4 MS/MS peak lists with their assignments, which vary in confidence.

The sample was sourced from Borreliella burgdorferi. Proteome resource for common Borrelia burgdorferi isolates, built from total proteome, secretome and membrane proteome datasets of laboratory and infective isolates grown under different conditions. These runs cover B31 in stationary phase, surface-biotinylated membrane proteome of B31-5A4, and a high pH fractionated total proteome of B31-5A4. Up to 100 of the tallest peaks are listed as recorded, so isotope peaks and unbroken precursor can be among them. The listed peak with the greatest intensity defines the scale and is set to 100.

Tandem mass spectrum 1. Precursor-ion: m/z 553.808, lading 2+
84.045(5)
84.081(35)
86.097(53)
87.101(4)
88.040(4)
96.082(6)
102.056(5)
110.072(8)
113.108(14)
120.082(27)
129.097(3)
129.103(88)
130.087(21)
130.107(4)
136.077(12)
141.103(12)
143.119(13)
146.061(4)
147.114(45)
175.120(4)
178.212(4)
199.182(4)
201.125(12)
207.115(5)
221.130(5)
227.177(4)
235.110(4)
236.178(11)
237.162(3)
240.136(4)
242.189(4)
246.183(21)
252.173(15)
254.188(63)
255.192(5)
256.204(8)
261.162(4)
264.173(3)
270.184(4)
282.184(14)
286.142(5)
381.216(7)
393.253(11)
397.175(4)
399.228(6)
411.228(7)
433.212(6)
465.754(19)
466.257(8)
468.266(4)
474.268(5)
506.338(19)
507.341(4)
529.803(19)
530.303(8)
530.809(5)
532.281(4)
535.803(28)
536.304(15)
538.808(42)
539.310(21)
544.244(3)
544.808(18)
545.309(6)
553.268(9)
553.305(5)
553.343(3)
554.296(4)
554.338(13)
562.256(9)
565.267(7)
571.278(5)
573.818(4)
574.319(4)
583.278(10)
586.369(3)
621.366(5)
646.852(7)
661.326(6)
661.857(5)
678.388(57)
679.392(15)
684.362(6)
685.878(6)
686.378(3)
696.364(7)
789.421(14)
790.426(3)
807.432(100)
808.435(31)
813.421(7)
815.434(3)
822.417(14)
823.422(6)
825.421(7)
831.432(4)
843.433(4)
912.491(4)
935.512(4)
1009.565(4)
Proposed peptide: KY(+79.97)KTIFVK
Assignment confidence: almost certain
Fragment annotation: 84.081 [imm K-17]; 86.097 [imm L/I]; 87.101 [imm L/I M+1]; 120.082 [imm F]; 129.103 [y1-18]; 130.087 [y1-17]; 130.107 [y1-18 M+1]; 136.077 [imm Y]; 147.114 [y1]; 246.183 [y2]; 393.253 [y3]; 506.338 [y4]; 507.341 [y4 M+1]; 544.808 [prec-18^2]; 545.309 [prec-18^2 M+1]; 583.278 [b4-18]; 696.364 [b5-18]; 843.433 [b6-18]

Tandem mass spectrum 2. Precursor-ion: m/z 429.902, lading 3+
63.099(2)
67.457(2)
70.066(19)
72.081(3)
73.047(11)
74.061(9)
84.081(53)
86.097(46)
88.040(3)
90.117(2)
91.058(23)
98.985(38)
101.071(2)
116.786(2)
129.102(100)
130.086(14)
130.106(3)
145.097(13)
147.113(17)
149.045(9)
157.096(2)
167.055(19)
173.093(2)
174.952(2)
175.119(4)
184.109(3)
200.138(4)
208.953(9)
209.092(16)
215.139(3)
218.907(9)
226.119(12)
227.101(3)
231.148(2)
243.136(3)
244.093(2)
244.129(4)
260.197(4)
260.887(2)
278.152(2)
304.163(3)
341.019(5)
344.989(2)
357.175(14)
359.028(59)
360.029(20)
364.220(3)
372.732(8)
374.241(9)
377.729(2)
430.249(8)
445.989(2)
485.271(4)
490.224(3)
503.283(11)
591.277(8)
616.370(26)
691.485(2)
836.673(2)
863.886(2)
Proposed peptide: KIALY(+79.97)LENIK via the M+3 peak
Assignment confidence: almost certain
Fragment annotation: 74.061 [y1^2]; 84.081 [imm K-17]; 86.097 [imm L/I]; 129.102 [y1-18]; 130.086 [y1-17]; 130.106 [y1-18 M+1]; 147.113 [y1]; 260.197 [y2]; 357.175 [int LEN]; 374.241 [y3]; 485.271 [y4-18]; 503.283 [y4]; 616.370 [y5]

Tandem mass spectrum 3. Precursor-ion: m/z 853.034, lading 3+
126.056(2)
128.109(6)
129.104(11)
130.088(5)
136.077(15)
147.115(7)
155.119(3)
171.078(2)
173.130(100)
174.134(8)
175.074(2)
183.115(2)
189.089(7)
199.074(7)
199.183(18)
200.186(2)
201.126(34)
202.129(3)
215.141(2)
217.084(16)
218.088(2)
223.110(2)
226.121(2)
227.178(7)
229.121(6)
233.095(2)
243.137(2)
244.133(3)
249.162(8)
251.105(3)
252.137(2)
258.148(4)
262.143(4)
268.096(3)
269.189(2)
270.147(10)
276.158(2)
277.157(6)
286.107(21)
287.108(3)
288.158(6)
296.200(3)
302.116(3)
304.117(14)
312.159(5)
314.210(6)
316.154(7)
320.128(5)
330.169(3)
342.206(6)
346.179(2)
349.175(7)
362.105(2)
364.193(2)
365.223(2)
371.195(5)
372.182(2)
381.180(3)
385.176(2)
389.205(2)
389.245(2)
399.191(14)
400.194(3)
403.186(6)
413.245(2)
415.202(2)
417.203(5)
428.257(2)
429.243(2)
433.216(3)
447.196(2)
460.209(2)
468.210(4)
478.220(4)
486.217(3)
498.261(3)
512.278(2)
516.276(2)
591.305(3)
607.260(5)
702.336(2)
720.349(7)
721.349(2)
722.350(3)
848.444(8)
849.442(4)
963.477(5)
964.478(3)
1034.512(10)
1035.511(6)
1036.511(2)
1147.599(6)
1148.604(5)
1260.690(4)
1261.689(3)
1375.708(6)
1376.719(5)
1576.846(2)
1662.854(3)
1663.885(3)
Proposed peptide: (+42.01)-SES(+79.97)ILY(+79.97)SSIDLLADKLEESDK
Assignment confidence: less likely
Lower-ranked matches: (+42.01)-SESILY(+79.97)S(+79.97)SIDLLADKLEESDK (less likely); (+42.01)-SESILY(+79.97)SS(+79.97)IDLLADKLEESDK (less likely); (+42.01)-S(+79.97)ESILY(+79.97)SSIDLLADKLEESDK (less likely)
Positional isomers that this scan does not fully resolve.
Fragment annotation for the leading candidate: 129.104 [y1-18]; 130.088 [y1-17]; 136.077 [imm Y]; 147.115 [y1]; 244.133 [y2-18]; 262.143 [y2]; 349.175 [y3]; 460.209 [y4-18]; 478.220 [y4]; 607.260 [y5]; 702.336 [y6-18]; 720.349 [y6]; 721.349 [y6 M+1]; 848.444 [y7]; 849.442 [y7 M+1]; 963.477 [y8]; 964.478 [y8 M+1]; 1034.512 [y9]; 1035.511 [y9 M+1]; 1036.511 [y9 M+2]; 1147.599 [y10]; 1148.604 [y10 M+1]; 1260.690 [y11]; 1261.689 [y11 M+1]; 1375.708 [y12]; 1376.719 [y12 M+1]; 1662.854 [y15]

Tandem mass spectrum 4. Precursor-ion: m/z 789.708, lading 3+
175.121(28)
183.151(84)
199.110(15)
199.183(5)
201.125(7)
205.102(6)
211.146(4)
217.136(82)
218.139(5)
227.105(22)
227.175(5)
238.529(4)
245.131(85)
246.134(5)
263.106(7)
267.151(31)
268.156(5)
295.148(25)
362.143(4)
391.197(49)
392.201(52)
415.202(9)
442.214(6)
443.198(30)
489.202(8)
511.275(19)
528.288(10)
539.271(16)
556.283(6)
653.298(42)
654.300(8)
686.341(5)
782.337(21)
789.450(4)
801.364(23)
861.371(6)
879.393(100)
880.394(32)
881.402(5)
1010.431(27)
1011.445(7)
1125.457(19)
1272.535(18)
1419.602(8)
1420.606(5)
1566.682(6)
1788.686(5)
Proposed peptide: unknown